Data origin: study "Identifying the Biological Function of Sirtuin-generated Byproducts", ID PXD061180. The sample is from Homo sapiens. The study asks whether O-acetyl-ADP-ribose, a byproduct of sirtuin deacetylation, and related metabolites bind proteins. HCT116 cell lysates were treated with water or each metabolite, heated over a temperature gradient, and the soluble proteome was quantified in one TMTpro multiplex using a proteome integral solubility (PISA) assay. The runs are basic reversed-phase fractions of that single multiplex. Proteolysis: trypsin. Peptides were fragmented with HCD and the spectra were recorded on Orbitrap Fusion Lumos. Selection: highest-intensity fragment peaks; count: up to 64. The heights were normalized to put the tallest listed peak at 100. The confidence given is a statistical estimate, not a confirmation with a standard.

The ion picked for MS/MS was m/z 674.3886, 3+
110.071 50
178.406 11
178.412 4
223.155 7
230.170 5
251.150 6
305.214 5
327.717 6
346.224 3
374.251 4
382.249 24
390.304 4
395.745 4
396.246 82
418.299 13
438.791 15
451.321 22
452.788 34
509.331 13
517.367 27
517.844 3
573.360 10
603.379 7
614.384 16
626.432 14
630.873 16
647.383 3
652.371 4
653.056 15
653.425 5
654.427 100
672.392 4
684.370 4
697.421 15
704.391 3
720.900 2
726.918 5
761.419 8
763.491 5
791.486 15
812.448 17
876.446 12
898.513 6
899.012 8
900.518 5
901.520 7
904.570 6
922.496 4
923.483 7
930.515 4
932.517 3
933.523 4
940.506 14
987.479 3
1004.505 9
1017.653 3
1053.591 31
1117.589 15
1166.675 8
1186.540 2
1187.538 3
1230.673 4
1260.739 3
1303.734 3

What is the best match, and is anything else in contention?
(tmtpro)-LVHHILQDM(ox)YK(tmtpro)
Assignment confidence: firm

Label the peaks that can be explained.
110.07 H immonium, 223.16 HI-CO internal, 251.15 HI internal, 305.21 whole tag, 327.72 b3++, 390.30 a1, 396.25 b4++, 418.30 b1, 451.32 y1, 452.79 b5++, 509.33 b6++, 517.37 b2, 573.36 b7++, 614.38 y2, 626.43 a3, 630.87 b8++, 652.37 y8-CH4SO++, 653.06 p-CH4SO+++, 654.43 b3, 684.37 y8++, 697.42 y3-CH4SO, 704.39 b9++, 761.42 y3, 763.49 a4, 791.49 b4, 812.45 y4-CH4SO, 876.45 y4, 904.57 b5, 940.51 y5-CH4SO, 987.48 y5-NH3, 1004.51 y5, 1017.65 b6, 1053.59 y6-CH4SO, 1117.59 y6, 1166.68 y7-CH4SO, 1230.67 y7, 1260.74 b8, 1303.73 y8-CH4SO

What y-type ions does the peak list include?
y1, y2, y3, y4, y5, y6, y7 and y8.

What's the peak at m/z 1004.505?
The ion at m/z 1004.505 is y5, corresponding to the last 5 residues (QDMYK), charge 1+.